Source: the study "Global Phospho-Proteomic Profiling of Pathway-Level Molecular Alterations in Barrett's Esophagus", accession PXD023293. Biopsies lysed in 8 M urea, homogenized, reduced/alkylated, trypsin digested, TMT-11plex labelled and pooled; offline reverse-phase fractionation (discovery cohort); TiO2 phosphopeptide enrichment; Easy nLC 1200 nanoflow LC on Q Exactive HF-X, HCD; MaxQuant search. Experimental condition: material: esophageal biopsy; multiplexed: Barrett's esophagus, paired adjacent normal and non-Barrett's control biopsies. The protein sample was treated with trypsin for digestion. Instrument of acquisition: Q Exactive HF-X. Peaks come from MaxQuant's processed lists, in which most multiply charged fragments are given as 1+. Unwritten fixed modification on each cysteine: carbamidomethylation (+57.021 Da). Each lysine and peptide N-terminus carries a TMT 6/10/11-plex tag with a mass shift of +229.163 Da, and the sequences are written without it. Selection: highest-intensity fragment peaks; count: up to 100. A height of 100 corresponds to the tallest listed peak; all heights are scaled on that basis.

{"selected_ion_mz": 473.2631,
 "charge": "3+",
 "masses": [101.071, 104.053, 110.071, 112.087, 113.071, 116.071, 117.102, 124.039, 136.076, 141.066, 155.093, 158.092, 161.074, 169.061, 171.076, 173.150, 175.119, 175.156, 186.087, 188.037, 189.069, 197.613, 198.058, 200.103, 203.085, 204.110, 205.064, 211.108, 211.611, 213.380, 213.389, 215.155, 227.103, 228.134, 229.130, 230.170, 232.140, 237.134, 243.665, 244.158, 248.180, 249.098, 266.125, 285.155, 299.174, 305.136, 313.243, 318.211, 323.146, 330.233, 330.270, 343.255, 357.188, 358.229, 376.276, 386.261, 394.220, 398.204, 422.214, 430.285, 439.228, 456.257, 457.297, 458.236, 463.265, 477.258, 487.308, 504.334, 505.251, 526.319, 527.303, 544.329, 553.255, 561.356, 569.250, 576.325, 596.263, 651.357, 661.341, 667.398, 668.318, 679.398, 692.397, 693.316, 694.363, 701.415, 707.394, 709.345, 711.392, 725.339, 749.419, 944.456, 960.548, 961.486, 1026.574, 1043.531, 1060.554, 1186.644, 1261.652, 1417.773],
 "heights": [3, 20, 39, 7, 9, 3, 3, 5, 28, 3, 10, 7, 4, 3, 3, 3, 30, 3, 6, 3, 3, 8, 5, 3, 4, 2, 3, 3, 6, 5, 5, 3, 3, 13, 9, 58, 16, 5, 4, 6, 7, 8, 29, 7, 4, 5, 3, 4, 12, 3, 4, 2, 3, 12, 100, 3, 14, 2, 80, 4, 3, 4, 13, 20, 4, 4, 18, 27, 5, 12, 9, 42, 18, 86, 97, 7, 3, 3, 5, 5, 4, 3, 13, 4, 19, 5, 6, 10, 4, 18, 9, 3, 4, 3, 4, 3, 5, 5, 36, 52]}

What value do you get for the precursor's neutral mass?
Evaluating 3 × (m/z − 1.00728) gives 1416.767 Da.

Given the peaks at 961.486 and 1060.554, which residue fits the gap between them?
It works out to 99.068, which fits valine (V) (residue mass 99.068).

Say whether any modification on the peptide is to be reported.
Negative.

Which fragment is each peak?
101.071 Q immonium | 112.087 R-NH3 immonium | 136.076 Y immonium | 158.092 y1-NH3 | 175.119 y1 | 230.170 cleaved tag | 232.140 y2 | 330.233 a1 | 358.229 b1 | 457.297 b2 | 458.236 y4 | 526.319 b3-H2O | 527.303 b3-NH3 | 544.329 b3 | 679.398 a4 | 694.363 y6-NH3 | 707.394 b4 | 711.392 y6 | 944.456 y8-NH3 | 960.548 b6 | 961.486 y8 | 1043.531 y9-NH3 | 1060.554 y9 | 1186.644 b8 | 1417.773 precursor

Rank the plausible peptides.
QVSYPRPEGR
How sure: 99%

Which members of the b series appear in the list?
b1, b2, b3, b4, b6 and b8.

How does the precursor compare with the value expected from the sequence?
That is an error of -0.1 ppm, since the calculated m/z is 473.2632.

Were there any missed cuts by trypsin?
No, none.

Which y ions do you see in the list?
y1, y2, y4, y6, y8 and y9.